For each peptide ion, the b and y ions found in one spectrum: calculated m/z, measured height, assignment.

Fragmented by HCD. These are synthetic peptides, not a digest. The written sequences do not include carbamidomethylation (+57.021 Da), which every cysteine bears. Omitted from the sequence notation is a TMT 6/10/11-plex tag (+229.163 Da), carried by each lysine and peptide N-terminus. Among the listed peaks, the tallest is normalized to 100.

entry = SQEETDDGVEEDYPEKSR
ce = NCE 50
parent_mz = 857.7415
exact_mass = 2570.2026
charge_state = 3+
Mass                 RelativeIntensity    assignment
==============================================================
175.119              57                   y_1+
262.151              19                   y_2+
310.208              9                    y_3++
317.202              83                   b_1+
374.729              1                    y_4++
423.256              14                   y_5++
445.261              83                   b_2+
504.787              14                   y_6++
574.303              100                  b_3+
619.409              14                   y_3+
703.346              69                   b_4+
748.451              7                    y_4+
804.394              12                   b_5+
845.504              25                   y_5+
919.421              30                   b_6+
1008.568             27                   y_6+
1034.448             41                   b_7+
1091.469             35                   b_8+
1123.594             3                    y_7+
1190.537             2                    b_9+
1252.637             1                    y_8+
1381.680             3                    y_9+
//

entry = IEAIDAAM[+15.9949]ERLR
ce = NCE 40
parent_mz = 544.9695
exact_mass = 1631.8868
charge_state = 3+
Mass                 RelativeIntensity    assignment
==============================================================
175.119              48                   y_1+
222.656              27                   y_3++
287.177              16                   y_4++
288.203              14                   y_2+
343.254              23                   b_1+
431.732              22                   y_7++
444.304              11                   y_3+
472.297              52                   b_2+
543.334              100                  b_3+
573.347              5                    y_4+
656.418              25                   b_4+
673.353              2                    b_10++
720.382              2                    y_5+
771.445              86                   b_5+
842.482              14                   b_6+
913.519              9                    b_7+
//

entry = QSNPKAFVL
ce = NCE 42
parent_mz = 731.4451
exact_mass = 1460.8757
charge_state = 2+
Mass                 RelativeIntensity    assignment
==============================================================
132.102              1                    y_1+
231.170              9                    y_2+
358.229              100                  b_1+
445.261              40                   b_2+
507.311              61                   b_5++
542.829              66                   b_6++
559.304              77                   b_3+
616.364              57                   b_7++
665.898              11                   b_8++
806.534              4                    y_5+
903.586              32                   y_6+
1017.629             3                    y_7+
1104.661             8                    y_8+
//

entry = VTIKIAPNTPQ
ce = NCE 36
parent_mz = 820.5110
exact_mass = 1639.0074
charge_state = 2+
Mass                 RelativeIntensity    assignment
==============================================================
147.076              21                   y_1+
244.129              84                   y_2+
329.239              3                    b_1+
345.177              10                   y_3+
430.286              25                   b_2+
507.360              47                   b_5++
542.878              100                  b_6++
543.370              51                   b_3+
556.273              13                   y_5+
627.310              5                    y_6+
648.426              77                   b_8++
698.950              39                   b_9++
747.476              5                    b_10++
900.628              64                   b_4+
1013.712             48                   b_5+
1084.749             59                   b_6+
1097.652             4                    y_8+
1210.736             4                    y_9+
1295.845             16                   b_8+
1396.893             7                    b_9+
//

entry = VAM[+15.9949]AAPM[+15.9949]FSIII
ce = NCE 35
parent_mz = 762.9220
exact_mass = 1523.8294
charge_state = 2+
Mass                 RelativeIntensity    assignment
==============================================================
245.186              6                    y_2+
329.239              2                    b_1+
400.276              2                    b_2+
547.311              4                    b_3+
618.348              17                   b_4+
689.385              100                  b_5+
933.474              7                    b_7+
1080.542             1                    b_8+
1167.574             2                    b_9+
//

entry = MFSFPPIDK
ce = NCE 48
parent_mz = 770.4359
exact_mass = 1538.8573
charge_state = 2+
Mass                 RelativeIntensity    assignment
==============================================================
351.223              2                    y_4++
361.211              100                  b_1+
376.276              77                   y_1+
399.750              1                    y_5++
473.284              1                    y_6++
491.303              21                   y_2+
508.279              52                   b_2+
595.311              39                   b_3+
604.387              6                    y_3+
701.440              17                   y_4+
742.380              6                    b_4+
798.492              11                   y_5+
//

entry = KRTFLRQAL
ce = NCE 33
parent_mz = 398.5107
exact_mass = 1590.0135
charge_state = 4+
Mass                 RelativeIntensity    assignment
==============================================================
132.102              50                   y_1+
203.139              10                   y_2+
248.515              30                   b_2+++
294.218              10                   b_1++
331.220              20                   b_4+++
368.915              10                   b_5+++
420.948              100                  b_6+++
487.299              40                   y_4+
600.383              20                   y_5+
630.919              10                   b_6++
747.451              10                   y_6+
848.499              10                   y_7+
//

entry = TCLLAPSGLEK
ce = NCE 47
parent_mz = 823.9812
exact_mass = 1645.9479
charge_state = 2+
Mass                 RelativeIntensity    assignment
==============================================================
331.218              52                   b_1+
376.276              35                   y_1+
491.249              100                  b_2+
505.318              13                   y_2+
604.333              53                   b_3+
618.402              3                    y_3+
675.424              5                    y_4+
717.417              24                   b_4+
762.456              5                    y_5+
788.454              7                    b_5+
859.509              10                   y_6+
930.546              2                    y_7+
//

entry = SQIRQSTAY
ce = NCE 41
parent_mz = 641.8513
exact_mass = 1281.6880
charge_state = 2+
Mass                 RelativeIntensity    assignment
==============================================================
182.081              38                   y_1+
253.118              18                   y_2+
317.202              22                   b_1+
357.727              40                   b_4++
421.756              4                    b_5++
445.261              100                  b_2+
465.272              8                    b_6++
515.796              16                   b_7++
551.314              11                   b_8++
558.345              71                   b_3+
714.446              15                   b_4+
725.358              8                    y_6+
838.442              11                   y_7+
929.537              4                    b_6+
966.500              19                   y_8+
//

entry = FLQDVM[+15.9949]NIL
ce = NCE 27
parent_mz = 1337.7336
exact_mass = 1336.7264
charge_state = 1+
Mass                 RelativeIntensity    assignment
==============================================================
377.239              15                   b_1+
490.323              23                   b_2+
506.264              2                    y_4+
618.381              37                   b_3+
733.408              100                  b_4+
832.477              85                   b_5+
848.418              2                    y_7+
961.502              5                    y_8+
979.512              29                   b_6+
1093.555             45                   b_7+
1206.639             90                   b_8+
//

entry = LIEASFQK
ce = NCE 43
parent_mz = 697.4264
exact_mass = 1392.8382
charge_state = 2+
Mass                 RelativeIntensity    assignment
==============================================================
343.254              100                  b_1+
376.276              43                   y_1+
456.338              38                   b_2+
504.334              24                   y_2+
585.381              52                   b_3+
651.403              16                   y_3+
656.418              25                   b_4+
738.435              19                   y_4+
743.450              24                   b_5+
809.472              17                   y_5+
890.518              5                    b_6+
938.514              13                   y_6+
1018.577             5                    b_7+
1051.599             10                   y_7+
//

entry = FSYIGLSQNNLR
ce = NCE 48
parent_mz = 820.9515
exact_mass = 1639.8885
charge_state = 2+
Mass                 RelativeIntensity    assignment
==============================================================
175.119              100                  y_1+
288.203              16                   y_2+
377.239              78                   b_1+
402.246              12                   y_3+
464.271              98                   b_2+
516.289              11                   y_4+
627.334              100                  b_3+
740.418              30                   b_4+
797.440              91                   b_5+
901.485              11                   y_8+
910.524              15                   b_6+
997.556              5                    b_7+
1014.569             8                    y_9+
1177.632             5                    y_10+
//

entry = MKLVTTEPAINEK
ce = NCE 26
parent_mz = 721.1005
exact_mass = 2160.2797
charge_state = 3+
Mass                 RelativeIntensity    assignment
==============================================================
359.738              2                    b_2++
361.211              1                    b_1+
366.726              1                    y_4++
376.276              8                    y_1+
416.280              6                    b_3++
450.771              32                   y_6++
465.814              21                   b_4++
505.318              6                    y_2+
515.293              1                    y_7++
516.338              15                   b_5++
566.862              13                   b_6++
619.361              27                   y_3+
631.383              100                  b_7++
679.910              12                   b_8++
732.445              12                   y_4+
771.970              20                   b_10++
803.482              7                    y_5+
828.992              5                    b_11++
831.553              1                    b_3+
893.513              5                    b_12++
900.535              52                   y_6+
901.045              2                    y_12++
930.621              3                    b_4+
1029.578             6                    y_7+
1031.669             2                    b_5+
1130.625             5                    y_8+
1132.716             3                    b_6+
1231.673             8                    y_9+
1261.759             14                   b_7+
1330.742             2                    y_10+
1429.849             1                    b_9+
//